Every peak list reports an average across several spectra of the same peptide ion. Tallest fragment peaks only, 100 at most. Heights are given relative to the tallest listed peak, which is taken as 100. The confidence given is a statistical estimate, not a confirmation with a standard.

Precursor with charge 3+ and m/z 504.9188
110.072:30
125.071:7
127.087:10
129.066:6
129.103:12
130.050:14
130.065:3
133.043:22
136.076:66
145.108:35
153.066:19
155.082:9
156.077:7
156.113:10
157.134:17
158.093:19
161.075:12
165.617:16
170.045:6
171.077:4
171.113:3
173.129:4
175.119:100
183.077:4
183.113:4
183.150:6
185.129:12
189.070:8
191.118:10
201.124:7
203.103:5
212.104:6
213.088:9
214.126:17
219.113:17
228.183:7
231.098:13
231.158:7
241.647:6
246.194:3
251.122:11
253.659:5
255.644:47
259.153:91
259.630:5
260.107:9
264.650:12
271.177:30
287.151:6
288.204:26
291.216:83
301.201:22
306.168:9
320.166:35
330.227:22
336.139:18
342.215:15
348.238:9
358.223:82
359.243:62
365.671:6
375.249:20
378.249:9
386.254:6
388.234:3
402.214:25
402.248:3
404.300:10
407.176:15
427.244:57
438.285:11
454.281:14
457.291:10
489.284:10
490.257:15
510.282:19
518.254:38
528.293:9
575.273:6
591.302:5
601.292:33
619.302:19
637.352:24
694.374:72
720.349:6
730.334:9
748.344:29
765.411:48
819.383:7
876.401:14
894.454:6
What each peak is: [(175.119, "y1"), (288.204, "y2"), (359.243, "y3"), (253.659, "y4++"), (637.352, "y5"), (694.374, "y6"), (765.411, "y7"), (894.454, "y8"), (259.153, "b1"), (358.223, "b2"), (518.254, "b3"), (619.302, "b4"), (748.344, "b5"), (819.383, "b6"), (876.401, "b7"), (158.093, "y1-NH3"), (271.177, "y2-NH3"), (342.215, "y3-NH3"), (489.284, "y4-NH3"), (601.292, "b4-H2O"), (730.334, "b5-H2O"), (231.158, "a1"), (330.227, "a2"), (490.257, "a3"), (591.302, "a4"), (720.349, "a5"), (129.066, "AG internal"), (157.134, "AI-CO internal"), (161.075, "GM-CO internal"), (185.129, "AI internal"), (189.070, "GM internal"), (191.118, "FA-CO internal"), (203.103, "TE-CO internal"), (213.088, "TE-H2O internal"), (219.113, "FA internal"), (231.098, "TE internal"), (260.107, "VC[Carbamidomethyl] internal"), (336.139, "GMF internal"), (407.176, "AGMF internal"), (133.043, "immonium C(cam)"), (145.108, "whole tag")]
Sequences that fit:
- [iTRAQ4plex]-NVC[Carbamidomethyl]TEAGMFAIR (confident, 99%)
Mods: an iTRAQ 4-plex tag on the N-terminus and carbamidomethylation on C3; Elemental formula: C61[13C]3H105N18[15N]O19S2; Bonds covered: 11 of 11

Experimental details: This one is from Plasmodium falciparum. Fragmentation mode: HCD.